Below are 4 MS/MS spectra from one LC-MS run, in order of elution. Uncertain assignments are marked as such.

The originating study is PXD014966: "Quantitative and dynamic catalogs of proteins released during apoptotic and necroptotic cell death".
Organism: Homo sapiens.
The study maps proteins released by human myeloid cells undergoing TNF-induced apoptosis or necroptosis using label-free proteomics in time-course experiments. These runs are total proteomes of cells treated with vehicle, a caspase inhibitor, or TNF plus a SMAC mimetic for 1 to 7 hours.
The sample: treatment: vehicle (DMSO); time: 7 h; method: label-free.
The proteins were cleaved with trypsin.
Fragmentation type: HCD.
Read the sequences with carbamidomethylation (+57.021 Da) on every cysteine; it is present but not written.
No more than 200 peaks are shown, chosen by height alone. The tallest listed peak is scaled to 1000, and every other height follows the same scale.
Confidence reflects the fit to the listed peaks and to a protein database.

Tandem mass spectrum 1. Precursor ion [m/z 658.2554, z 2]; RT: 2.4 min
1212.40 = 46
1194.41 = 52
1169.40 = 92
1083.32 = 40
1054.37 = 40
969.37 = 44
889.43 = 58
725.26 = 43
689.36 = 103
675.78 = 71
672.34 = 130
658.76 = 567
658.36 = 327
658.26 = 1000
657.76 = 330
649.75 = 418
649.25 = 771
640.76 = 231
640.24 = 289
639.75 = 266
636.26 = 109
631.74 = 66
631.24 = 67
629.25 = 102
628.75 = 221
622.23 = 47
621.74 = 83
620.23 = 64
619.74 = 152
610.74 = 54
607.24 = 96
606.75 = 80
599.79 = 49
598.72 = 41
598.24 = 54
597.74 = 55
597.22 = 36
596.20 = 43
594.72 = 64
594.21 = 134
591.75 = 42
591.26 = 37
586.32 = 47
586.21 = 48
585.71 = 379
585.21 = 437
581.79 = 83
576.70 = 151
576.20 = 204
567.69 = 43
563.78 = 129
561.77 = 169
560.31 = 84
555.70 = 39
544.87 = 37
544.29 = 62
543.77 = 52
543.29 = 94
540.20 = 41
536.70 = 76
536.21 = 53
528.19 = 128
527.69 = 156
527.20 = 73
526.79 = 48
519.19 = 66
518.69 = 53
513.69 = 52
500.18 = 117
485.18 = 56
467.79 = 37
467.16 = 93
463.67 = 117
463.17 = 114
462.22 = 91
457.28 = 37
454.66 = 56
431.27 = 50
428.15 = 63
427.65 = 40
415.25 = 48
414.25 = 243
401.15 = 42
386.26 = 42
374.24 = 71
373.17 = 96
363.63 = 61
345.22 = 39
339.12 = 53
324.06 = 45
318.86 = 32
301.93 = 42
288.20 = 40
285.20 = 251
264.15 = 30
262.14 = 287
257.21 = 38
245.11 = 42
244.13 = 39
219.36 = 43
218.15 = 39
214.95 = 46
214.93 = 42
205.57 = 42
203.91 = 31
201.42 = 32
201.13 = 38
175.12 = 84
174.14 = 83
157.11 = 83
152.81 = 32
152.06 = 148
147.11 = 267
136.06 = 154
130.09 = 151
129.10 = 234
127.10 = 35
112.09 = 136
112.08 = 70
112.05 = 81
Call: RKEEEEAEDK, carrying an iron(III) ion in place of three protons (+52.911 Da) at an undetermined site 0.90
Assigned peaks:
p^2 658.26
p-H2O^2 649.25
p^2+i 658.76
b9^2 585.21
p-H2O^2+i 649.75
b9^2+i 585.71
y2 262.14
y1 147.11
b2 285.20
b3 414.25
y1-H2O 129.10
b9-H2O^2 576.20
b8^2 527.69
y1-NH3 130.09
b9-H2O^2+i 576.70
R-NH3 immonium 112.09
b8^2+i 528.19
b7^2+i 463.67
b7^2 463.17
y3-H2O 373.17
b4 543.29
b9 1169.40
y4 462.22
b8-H2O^2+i 519.19
b4+i 544.29
b7-NH3^2 454.66
b8-H2O^2 518.69
b9^2+2i 586.21
b3+i 415.25
b5 725.26
y2-NH3 245.11
a3 386.26
b6^2 427.65
b8 1054.37
y2-H2O 244.13
a2 257.21
y5 591.26

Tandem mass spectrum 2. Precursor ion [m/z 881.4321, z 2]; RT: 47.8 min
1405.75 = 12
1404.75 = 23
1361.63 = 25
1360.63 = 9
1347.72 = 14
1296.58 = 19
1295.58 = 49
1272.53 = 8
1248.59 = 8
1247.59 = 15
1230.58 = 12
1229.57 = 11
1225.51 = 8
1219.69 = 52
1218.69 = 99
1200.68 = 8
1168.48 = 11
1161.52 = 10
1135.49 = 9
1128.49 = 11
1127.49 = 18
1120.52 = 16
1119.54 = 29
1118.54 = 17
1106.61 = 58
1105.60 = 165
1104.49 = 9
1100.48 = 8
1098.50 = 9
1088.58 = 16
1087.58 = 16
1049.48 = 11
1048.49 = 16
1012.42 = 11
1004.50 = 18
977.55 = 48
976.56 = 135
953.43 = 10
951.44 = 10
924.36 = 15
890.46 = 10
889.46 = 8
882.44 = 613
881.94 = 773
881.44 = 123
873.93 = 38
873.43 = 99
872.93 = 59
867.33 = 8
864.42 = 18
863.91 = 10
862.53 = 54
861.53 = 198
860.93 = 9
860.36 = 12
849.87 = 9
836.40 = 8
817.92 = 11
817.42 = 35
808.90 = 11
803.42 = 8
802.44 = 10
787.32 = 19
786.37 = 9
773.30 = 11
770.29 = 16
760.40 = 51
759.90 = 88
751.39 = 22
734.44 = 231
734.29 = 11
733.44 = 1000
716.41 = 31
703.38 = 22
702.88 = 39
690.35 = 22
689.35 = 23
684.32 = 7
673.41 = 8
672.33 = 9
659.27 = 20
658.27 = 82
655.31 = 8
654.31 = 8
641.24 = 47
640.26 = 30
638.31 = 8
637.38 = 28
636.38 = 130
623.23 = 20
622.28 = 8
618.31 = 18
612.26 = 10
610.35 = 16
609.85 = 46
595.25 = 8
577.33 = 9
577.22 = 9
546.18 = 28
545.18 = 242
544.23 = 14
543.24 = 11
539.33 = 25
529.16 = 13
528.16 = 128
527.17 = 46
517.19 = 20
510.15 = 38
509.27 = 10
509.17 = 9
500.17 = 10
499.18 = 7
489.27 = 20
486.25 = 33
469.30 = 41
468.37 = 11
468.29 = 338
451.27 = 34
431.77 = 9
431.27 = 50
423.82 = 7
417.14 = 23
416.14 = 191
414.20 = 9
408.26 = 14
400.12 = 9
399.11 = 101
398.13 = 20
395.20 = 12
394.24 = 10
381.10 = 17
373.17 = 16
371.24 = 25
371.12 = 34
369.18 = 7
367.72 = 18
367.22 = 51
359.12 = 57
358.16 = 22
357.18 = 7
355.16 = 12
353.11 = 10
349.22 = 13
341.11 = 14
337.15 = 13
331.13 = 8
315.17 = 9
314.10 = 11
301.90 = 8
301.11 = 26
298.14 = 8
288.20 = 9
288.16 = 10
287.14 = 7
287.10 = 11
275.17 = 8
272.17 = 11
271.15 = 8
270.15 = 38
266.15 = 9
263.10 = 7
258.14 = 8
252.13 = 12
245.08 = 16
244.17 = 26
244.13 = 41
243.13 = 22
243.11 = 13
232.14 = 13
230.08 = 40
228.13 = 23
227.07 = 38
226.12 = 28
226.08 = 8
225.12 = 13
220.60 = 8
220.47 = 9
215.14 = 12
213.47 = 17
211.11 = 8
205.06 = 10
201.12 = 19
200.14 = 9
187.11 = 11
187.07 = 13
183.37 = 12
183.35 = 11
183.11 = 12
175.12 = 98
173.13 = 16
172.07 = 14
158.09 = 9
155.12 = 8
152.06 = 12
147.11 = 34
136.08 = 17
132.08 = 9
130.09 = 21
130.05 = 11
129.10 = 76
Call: LSSLNQDN(deam)SLAEDNLK 0.65; LSSLNQ(deam)DNSLAEDNLK 0.15
Too few site-determining ions to place the modification firmly.
Assigned peaks, taking the likeliest candidate:
p-NH3^2+i 873.43
y1-H2O 129.10
p-NH3^2 872.93
b3-H2O 270.15
p-NH3^2+2i 873.93
y1 147.11
y10 1119.54
y12 1361.63
y6 689.35
y1-NH3 130.09
y4 489.27
b2 201.12
y5 618.31
y9 1004.50
a2 173.13
y11 1247.59
y11-NH3 1230.58
b2-H2O 183.11
y11-H2O 1229.57
b3 288.16
y7 802.44
y6-NH3 672.33
y8 889.46
y11+i 1248.59
b3-H2O+i 271.15

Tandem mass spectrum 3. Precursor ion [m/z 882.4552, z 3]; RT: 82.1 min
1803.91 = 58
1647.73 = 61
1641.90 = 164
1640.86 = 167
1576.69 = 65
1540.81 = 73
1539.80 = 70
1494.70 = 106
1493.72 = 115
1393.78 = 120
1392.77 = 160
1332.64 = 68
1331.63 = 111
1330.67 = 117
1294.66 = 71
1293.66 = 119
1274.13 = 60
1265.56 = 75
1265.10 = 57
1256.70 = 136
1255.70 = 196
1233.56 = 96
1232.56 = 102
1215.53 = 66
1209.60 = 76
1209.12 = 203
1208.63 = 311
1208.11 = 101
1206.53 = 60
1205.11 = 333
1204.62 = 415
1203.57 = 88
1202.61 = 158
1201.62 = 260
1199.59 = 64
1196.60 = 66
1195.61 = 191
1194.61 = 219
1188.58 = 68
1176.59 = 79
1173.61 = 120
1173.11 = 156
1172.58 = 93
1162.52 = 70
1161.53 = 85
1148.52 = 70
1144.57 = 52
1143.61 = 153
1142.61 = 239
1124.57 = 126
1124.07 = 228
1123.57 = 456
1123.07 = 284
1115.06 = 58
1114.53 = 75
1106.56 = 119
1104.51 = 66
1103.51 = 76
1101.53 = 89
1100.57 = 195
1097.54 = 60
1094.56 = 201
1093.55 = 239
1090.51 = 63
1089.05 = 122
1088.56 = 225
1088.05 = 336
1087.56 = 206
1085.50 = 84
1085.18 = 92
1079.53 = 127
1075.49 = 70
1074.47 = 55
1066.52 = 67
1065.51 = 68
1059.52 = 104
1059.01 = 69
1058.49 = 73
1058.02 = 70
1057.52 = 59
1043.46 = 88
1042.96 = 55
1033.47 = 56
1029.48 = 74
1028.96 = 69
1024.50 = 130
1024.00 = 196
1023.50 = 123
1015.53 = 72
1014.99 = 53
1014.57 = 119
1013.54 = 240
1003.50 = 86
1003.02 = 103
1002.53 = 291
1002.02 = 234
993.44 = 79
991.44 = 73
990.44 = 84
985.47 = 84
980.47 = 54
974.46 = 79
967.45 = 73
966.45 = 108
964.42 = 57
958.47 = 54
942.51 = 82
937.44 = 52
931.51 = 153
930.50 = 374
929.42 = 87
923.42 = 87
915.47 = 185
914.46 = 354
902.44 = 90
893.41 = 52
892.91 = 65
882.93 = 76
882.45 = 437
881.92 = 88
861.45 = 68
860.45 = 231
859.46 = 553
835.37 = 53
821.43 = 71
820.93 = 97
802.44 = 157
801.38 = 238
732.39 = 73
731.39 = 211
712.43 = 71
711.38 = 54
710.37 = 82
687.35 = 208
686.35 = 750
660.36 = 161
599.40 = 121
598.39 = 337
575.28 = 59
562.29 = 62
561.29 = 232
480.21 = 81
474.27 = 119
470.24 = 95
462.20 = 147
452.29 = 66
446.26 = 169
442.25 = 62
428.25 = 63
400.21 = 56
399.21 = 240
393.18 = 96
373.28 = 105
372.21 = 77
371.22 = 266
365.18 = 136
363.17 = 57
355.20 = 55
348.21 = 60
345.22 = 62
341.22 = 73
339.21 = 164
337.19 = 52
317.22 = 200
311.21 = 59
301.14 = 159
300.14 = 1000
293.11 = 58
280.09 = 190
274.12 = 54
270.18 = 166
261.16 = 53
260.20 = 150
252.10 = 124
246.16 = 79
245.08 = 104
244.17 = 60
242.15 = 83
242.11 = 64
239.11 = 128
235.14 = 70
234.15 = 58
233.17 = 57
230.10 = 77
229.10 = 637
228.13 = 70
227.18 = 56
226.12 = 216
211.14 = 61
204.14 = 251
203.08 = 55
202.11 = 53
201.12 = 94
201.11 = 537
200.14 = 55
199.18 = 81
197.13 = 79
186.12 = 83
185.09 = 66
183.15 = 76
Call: PMAVAGANQYTFHLEATENPGALIK as its M+2 isotope 0.90
Order not fixed by the main ion series: P1-M2, G6-A7, N8-Q9, E15-A16, T17-E18, P20-A22, I24-K25
Assigned peaks:
b3 300.14
b2 229.10
a2 201.11
y21^2+i 1123.57
y6 598.39
y21^2 1123.07
b4 399.21
y11 1142.61
y21^2+2i 1124.07
int(PGA) 226.12
y20^2 1087.56
y18^2+i 1024.00
y12 1255.70
y15 1640.86
int(PGAL) 339.21
y13 1392.77
b3+i 301.14
y11+i 1143.61
y2 260.20
y12+i 1256.70
y18^2+2i 1024.50
y21^2+3i 1124.57
y18^2 1023.50
y6+i 599.40
b18^2 966.45
y3 373.28
y23^2 1208.11
y15^2 820.93
int(QYT) 393.18
b5 470.24
y22^2 1172.58
b10-H2O 985.47
int(AVA) 242.15
y9 942.51
b2+i 230.10
y21-NH3^2 1114.53
y14+i 1540.81
y7 712.43
y15^2+i 821.43
y14 1539.80
int(VAG) 228.13
int(PGALI) 452.29
b17-H2O^2 892.91
y23-NH3^2 1199.59
y7-NH3^2 348.21
y16 1803.91
b4+i 400.21
y18-NH3^2 1014.99
a2+i 202.11
b17-H2O^2+i 893.41

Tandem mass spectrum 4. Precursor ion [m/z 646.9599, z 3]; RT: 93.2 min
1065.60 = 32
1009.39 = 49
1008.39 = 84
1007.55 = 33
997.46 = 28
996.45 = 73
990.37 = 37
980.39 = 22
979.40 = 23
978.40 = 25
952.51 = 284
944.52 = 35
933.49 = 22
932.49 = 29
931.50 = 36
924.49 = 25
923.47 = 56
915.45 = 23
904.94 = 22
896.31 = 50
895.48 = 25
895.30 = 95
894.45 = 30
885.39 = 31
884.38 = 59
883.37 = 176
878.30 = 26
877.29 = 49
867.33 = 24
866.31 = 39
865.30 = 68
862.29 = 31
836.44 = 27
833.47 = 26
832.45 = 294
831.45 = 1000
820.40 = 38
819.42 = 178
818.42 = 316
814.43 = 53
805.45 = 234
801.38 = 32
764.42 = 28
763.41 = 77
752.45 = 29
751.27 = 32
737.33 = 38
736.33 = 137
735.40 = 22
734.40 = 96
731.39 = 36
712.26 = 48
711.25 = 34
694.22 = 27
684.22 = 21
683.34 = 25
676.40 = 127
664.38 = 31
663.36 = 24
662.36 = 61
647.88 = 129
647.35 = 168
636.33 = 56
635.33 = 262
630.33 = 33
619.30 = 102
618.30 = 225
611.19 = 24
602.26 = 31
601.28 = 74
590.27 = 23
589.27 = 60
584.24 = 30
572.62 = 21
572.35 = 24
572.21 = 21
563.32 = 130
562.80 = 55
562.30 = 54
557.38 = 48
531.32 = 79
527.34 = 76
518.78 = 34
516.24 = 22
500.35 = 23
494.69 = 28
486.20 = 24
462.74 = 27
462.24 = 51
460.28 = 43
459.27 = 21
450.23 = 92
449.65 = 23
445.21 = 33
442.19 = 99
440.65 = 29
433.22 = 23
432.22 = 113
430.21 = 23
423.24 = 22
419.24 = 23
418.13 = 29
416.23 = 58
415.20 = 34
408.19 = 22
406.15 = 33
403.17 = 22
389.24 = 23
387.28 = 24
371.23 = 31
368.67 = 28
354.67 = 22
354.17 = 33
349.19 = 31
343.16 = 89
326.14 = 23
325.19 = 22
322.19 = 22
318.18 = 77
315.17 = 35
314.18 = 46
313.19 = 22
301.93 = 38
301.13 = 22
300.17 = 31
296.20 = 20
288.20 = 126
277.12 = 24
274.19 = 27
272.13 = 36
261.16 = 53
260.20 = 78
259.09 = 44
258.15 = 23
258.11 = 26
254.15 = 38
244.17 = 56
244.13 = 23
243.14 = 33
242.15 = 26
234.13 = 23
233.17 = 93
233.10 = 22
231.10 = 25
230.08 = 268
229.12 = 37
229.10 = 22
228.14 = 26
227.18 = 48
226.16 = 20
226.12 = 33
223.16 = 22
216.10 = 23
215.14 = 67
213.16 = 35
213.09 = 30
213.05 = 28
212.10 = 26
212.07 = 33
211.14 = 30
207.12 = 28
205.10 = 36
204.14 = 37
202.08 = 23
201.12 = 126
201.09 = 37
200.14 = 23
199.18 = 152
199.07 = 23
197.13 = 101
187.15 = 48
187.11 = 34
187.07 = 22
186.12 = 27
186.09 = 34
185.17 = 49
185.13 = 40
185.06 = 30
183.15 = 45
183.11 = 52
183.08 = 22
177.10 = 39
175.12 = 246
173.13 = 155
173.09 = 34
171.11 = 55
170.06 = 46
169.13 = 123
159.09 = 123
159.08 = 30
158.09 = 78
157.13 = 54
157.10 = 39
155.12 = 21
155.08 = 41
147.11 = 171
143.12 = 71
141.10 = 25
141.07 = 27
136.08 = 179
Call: VSIDPESNIISIWNNGK with an iron(III) ion in place of three protons (+52.911 Da); the site is not settled 0.90
Assigned peaks:
y7 818.42
y5 618.30
y1 147.11
W immonium 159.09
y4 432.22
y5+i 619.30
b8 895.30
b9 1008.39
y3 318.18
y5-NH3 601.28
b8+i 896.31
b9+i 1009.39
b8-H2O 877.29
y2 204.14
b9-H2O 990.37
y8 931.50
y6 731.39
b2 187.11
y4-NH3 415.20
y3-H2O 300.17
y2-H2O 186.12
b6 694.22
b8-H2O+i 878.30
y4+i 433.22
a9 980.39